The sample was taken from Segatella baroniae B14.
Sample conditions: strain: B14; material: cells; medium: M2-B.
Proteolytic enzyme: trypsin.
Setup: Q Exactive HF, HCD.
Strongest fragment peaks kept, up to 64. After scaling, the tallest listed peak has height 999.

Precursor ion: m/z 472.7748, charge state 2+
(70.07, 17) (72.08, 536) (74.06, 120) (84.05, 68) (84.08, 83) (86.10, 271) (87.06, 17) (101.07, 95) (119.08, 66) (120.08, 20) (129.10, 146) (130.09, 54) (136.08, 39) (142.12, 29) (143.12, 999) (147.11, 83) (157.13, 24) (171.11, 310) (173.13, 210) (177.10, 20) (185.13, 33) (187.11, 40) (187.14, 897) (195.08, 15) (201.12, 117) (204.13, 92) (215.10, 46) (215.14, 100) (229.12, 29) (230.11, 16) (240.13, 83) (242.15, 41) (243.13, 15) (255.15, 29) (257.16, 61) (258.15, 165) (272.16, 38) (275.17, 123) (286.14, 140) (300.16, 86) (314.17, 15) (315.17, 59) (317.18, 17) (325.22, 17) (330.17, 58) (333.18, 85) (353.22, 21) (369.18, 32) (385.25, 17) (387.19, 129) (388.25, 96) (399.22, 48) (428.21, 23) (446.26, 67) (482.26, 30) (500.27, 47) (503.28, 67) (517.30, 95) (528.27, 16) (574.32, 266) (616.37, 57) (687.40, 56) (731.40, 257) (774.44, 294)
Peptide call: AVSIADIQK
Probability correct: 0.99
Precursor mass error: +1.3 ppm
Explained intensity: 64%
Bond coverage: 7 of 8
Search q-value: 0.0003
Source protein: Elongation factor Ts (tsf, D8DZY5)
Residues: 2-10
Neutral mass: 943.535 Da
Order not fixed by the main ion series: A1-V2
Fragment matches:
  143.12 a2
  72.08 immonium V
  171.11 b2
  774.44 y7
  86.10 immonium L/I
  574.32 y5
  173.13 SI-CO internal
  258.15 b3
  129.10 y1-H2O
  387.19 SIAD internal
  275.17 y2
  201.12 SI internal
  388.25 y3
  101.07 immonium Q
  300.16 IAD internal
  84.08 immonium K-NH3
  147.11 y1
  240.13 b3-H2O
  84.05 immonium Q-NH3
  503.28 y4
  257.16 y2-H2O
  687.40 y6
  130.09 y1-NH3
  242.15 IQ internal
  187.11 VS internal
  272.16 SIA internal
  185.13 IA internal
  229.12 DI internal
  157.13 IA-CO internal
  353.22 b4-H2O
Likely also present: TIDVALEGK (2+), giving y2 204.13, b2 215.14, b3 330.17, y3 333.18, y4 446.26, b5 500.27, y5 517.30, y6 616.37, y7 731.40